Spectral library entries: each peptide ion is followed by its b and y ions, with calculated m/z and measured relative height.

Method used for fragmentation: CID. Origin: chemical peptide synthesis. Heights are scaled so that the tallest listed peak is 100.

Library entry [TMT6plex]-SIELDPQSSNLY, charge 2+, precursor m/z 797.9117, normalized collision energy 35
430.286/25 <b(2)>
559.329/12 <b(3)>
583.272/12 <y(5)>
672.413/50 <b(4)>
787.440/100 <b(5)>
808.384/62 <y(7)>
923.411/37 <y(8)>
1012.551/50 <b(7)>
1099.583/25 <b(8)>
1165.537/12 <y(10)>
1186.615/25 <b(9)>
1300.658/25 <b(10)>

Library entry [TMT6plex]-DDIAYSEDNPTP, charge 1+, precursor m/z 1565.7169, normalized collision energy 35
460.224/7 <b(2)>
573.308/11 <b(3)>
644.345/15 <b(4)>
807.409/26 <b(5)>
894.441/9 <b(6)>
922.379/2 <y(8)>
1023.483/11 <b(7)>
1138.510/100 <b(8)>
1252.553/78 <b(9)>
1349.606/13 <b(10)>
1450.654/46 <b(11)>

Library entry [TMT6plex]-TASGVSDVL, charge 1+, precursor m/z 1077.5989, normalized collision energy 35
331.218/2 <b(1)>
402.255/4 <b(2)>
489.287/5 <b(3)>
546.308/10 <b(4)>
645.377/17 <b(5)>
732.409/7 <b(6)>
847.436/100 <b(7)>
946.504/47 <b(8)>